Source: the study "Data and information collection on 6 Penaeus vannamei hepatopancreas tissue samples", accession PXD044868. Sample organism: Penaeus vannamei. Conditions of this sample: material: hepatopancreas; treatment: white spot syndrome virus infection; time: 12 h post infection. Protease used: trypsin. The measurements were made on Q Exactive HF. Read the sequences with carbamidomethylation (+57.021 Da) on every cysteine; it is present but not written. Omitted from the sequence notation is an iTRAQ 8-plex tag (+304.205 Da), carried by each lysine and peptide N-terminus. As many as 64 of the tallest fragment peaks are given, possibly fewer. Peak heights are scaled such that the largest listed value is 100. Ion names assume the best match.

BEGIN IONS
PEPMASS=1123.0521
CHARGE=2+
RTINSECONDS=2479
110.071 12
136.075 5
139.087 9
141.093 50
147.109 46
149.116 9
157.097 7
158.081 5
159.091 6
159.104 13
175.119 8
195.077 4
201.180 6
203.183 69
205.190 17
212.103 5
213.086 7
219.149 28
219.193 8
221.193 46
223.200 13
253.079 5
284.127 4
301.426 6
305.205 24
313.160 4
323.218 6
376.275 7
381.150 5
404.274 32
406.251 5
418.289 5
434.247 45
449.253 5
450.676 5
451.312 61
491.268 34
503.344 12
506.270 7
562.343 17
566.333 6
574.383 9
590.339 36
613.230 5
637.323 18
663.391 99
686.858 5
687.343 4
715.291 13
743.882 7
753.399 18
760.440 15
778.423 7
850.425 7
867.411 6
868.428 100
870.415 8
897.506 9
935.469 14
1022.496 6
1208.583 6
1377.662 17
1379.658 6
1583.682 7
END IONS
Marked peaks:
m/z 451.312: y1 +K
m/z 566.333: y2 +D
m/z 663.391: y3 +P
m/z 778.423: y4 +D
m/z 1377.662: y10
m/z 434.247: b1 +E
m/z 491.268: b2 +G
m/z 590.339: b3 +V
m/z 753.399: b4 +Y
m/z 868.428: b5 +D
m/z 1022.496: b7 +PG
m/z 1208.583: b8 +W
m/z 850.425: b5-H2O
m/z 406.251: a1
m/z 562.343: a3
m/z 157.097: internal-GV
m/z 213.086: internal-DP
m/z 136.075: imm(Y)
m/z 159.091: imm(W)
Candidate peptides:
1. EGVYDPGWGMADPDK, probability 99%
PTMs: only the fixed ones
Calculated monoisotopic mass: 2244.0982 Da
Precursor error: -3.8 ppm
Share of listed intensity explained: 45%
Backbone bonds with an ion: 11 of 14
Measured neutral mass: 2244.090 Da
Specificity: one end was not made by the enzyme